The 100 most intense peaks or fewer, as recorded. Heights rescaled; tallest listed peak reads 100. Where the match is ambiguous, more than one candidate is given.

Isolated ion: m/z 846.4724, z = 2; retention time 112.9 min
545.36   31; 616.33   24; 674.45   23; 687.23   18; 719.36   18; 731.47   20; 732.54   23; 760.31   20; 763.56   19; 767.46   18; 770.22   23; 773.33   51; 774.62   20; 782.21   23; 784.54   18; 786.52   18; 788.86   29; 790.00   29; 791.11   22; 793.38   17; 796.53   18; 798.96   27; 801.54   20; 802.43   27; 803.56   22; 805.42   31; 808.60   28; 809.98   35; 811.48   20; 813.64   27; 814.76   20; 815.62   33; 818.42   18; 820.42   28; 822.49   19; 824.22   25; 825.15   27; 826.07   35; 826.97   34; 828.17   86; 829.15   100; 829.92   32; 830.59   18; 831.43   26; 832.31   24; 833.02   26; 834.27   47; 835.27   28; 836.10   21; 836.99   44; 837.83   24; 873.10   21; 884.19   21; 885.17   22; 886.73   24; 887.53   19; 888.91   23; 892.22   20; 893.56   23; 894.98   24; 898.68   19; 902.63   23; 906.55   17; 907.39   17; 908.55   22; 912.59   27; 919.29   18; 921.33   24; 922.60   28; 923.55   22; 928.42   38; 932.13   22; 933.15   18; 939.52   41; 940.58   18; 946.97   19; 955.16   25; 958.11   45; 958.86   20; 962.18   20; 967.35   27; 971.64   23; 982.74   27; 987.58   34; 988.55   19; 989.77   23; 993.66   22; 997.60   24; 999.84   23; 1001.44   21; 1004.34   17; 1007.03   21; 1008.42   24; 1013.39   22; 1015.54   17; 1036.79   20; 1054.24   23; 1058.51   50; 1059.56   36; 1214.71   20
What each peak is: y4 at 545.36 | b7-H2O at 616.33 | y5 at 674.45 | y6 at 773.33 | b10 at 919.29 | y8 at 987.58 | y8 isotope at 988.55 | y9 at 1058.51 | y9 isotope at 1059.56 | y11 at 1214.71
Candidate sequences:
1) TATGFGVATLVEWVLK 90%
Monoisotopic mass: 1690.9294 Da | Mass error: +0.5 ppm | Explained intensity: 12% | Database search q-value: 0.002 | Species: Pisum sativum | Order not fixed by the main ion series: T1-F5, G6-V7, T9-L10, W13-K16

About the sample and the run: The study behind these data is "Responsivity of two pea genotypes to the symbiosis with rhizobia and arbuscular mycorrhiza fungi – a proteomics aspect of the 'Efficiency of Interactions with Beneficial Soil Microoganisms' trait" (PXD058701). Sample: Lathyrus oleraceus. The study compares root proteome responses of a highly symbiotically responsive pea genotype (k-8274) and a low-responsive genotype (k-3358) grown in non-sterile soil. Plants were left uninoculated, given mineral nitrogen, inoculated with rhizobia, or co-inoculated with rhizobia and arbuscular mycorrhizal fungi, and roots were harvested after four weeks. This deposit holds only a subset of runs (control and rhizobia plus AMF). Sample conditions: strain: k-8274 (cv. Vendevil, highly responsive); material: root; treatment: Rhizobium leguminosarum bv. viciae RCAM 1026 + arbuscular mycorrhizal fungi; time: 4 weeks growth; medium: non-sterile soil. Proteins were digested with trypsin. Acquired on LTQ Orbitrap with CID. Fragments were measured at unit resolution, so match them within 0.5 m/z.